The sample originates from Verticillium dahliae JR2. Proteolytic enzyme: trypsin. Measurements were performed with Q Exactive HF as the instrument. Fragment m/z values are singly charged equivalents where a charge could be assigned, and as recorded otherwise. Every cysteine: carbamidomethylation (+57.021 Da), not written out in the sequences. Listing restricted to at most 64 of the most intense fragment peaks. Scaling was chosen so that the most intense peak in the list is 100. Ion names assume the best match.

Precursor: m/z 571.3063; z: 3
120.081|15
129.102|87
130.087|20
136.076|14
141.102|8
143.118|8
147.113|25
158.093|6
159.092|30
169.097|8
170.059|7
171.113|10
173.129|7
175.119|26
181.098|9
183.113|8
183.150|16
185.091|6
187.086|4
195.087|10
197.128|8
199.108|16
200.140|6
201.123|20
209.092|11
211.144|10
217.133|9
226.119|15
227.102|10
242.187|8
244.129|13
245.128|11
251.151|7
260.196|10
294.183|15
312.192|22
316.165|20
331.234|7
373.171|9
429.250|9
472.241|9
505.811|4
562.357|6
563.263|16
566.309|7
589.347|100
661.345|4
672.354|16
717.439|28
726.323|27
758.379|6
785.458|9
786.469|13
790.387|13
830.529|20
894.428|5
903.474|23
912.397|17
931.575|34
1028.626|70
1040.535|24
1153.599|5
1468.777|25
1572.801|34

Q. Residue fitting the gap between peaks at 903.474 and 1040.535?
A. Gap 137.061: histidine (H), residue mass 137.059.

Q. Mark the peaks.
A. y1 +K 147.113; y2 +L 260.196; y3 +A 331.234; y6 +NSE 661.345; y7 +E 790.387; y8 +L 903.474; y9 +H 1040.535; y13 1468.777; b2 +KD 244.129; y1-H2O 129.102; y1-NH3 130.087; y2-H2O 242.187; b2-H2O 226.119; b2-NH3 227.102; immonium F 120.081

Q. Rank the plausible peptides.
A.
1. KDPFALHLENSEALK (99%)

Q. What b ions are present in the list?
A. b2.

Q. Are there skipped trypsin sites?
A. 1; cleavage was missed after K1.

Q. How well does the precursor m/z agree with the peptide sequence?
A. The mass error is +1.7 ppm, as the calculated m/z is 571.3053.